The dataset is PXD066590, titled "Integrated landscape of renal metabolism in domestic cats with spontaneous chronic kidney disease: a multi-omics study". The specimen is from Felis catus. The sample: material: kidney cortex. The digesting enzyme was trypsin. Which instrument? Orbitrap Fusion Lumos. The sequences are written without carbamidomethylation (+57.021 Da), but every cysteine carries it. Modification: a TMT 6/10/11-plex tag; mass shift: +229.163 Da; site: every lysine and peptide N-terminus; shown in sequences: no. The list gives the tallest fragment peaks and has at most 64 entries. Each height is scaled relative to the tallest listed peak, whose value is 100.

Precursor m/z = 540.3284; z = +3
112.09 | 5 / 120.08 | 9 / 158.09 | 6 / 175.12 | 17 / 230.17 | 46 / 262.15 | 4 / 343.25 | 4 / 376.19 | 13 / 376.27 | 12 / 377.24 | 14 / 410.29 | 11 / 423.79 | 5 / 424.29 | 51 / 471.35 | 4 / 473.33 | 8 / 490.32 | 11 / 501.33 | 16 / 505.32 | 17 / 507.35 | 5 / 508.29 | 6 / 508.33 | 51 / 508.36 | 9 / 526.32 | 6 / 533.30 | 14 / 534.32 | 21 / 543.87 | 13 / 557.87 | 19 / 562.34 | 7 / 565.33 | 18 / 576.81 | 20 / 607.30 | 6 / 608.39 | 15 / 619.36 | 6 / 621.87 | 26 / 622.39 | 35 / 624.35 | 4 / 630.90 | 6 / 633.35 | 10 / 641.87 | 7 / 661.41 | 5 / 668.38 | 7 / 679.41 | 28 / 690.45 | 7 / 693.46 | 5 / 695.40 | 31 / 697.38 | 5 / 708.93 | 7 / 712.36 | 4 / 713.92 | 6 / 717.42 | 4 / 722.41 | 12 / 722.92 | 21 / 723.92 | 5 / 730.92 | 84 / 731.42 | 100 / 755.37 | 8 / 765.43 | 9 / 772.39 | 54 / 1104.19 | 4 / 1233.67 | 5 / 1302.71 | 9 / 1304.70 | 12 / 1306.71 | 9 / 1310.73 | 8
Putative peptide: FLKPGLENSR
Confidence in the match: 99%
Elemental formula: C68[13C]8H125N17[15N]2O19
Theoretical neutral mass: 1617.9608 Da
Cleavages seen: 8 of 9
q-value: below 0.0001
Source protein: Sterol carrier protein 2 (SCP2, A0ABI7ZBT2)
Neutral mass: 1617.963 Da
Order not fixed by the main ion series: P4-G5
Marked peaks:
m/z 772.39: y(7)
m/z 424.29: b(3)²⁺
m/z 230.17: tag ion
m/z 622.39: b(7)²⁺
m/z 679.41: b(8)²⁺
m/z 621.87: y(9)²⁺
m/z 534.32: p-H2O³⁺
m/z 722.92: b(9)²⁺
m/z 557.87: b(6)²⁺
m/z 565.33: y(8)²⁺
m/z 175.12: y(1)
m/z 501.33: b(5)²⁺
m/z 377.24: b(1)
m/z 376.19: y(3)
m/z 490.32: b(2)
m/z 120.08: imm(F)
m/z 755.37: y(7)-NH3
m/z 158.09: y(1)-NH3
m/z 713.92: b(9)-H2O²⁺
m/z 112.09: imm(R-NH3)
m/z 262.15: y(2)